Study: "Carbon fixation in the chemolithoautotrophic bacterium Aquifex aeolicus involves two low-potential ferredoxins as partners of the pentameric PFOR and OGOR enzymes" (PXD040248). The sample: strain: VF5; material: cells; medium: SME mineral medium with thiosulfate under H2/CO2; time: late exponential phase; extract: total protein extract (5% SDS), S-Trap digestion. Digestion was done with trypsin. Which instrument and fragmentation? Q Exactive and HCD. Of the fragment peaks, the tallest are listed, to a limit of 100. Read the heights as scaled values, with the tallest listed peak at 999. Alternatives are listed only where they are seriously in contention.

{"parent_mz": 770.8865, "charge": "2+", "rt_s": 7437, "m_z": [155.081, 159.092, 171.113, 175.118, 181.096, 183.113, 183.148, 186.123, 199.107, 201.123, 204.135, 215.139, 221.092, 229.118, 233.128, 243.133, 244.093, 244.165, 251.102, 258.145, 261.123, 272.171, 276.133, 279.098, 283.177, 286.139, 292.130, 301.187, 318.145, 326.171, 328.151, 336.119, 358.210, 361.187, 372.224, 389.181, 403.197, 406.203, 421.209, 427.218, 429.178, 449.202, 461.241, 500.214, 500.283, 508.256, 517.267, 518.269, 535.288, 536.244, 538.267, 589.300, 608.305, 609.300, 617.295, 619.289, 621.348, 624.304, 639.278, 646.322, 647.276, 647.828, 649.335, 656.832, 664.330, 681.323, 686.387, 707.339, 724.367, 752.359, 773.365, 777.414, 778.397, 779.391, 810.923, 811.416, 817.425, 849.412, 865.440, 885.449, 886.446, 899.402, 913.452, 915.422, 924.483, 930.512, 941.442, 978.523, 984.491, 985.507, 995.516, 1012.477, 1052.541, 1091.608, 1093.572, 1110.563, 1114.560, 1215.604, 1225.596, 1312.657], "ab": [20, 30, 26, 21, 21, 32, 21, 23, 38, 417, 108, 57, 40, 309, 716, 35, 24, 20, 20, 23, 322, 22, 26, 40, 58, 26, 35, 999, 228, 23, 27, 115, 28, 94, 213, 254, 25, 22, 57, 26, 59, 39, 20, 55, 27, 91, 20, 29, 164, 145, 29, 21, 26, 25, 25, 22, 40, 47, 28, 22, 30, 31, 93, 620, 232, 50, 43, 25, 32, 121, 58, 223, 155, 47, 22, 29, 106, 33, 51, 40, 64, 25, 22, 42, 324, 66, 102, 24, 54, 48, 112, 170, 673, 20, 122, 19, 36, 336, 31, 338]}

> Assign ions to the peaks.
{"y2 +GK": 204.135, "y3 +P": 301.187, "y4 +A": 372.224, "y5 +Y": 535.288, "y6 +E": 664.330, "y7 +I": 777.414, "y8 +F": 924.483, "y9 +A": 995.516, "y10 +G": 1052.541, "y11 +Y": 1215.604, "y11++": 608.305, "y12 +P": 1312.657, "y12++": 656.832, "b2 +VE": 229.118, "b3 +P": 326.171, "b6 +YGA": 617.295, "y2-H2O": 186.123, "y3-H2O": 283.177, "y6-H2O": 646.322, "y12-H2O++": 647.828, "a2": 201.123, "a6": 589.300, "internal PG": 155.081, "internal IE-CO": 215.139, "internal YG": 221.092, "internal PY-CO": 233.128, "internal IE": 243.133, "internal PY": 261.123, "internal GAF": 276.133, "internal YGA": 292.130, "internal PYG": 318.145, "internal PYGA": 389.181, "internal AFIE": 461.241, "internal PYGAFI": 649.335}

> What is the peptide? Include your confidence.
VEPYGAFIEYAPGK
Certainty: 99%
Other possibilities: none
Looks chimeric with: YDGIYIMSVAANPK, charge 2, m/z 771.39; its peaks: y2 244.165, b2 279.098, b3 336.119, y3 358.210, b4 449.202, y5 500.283, y7 686.387, y8 817.425, y9 930.512, y10 1093.572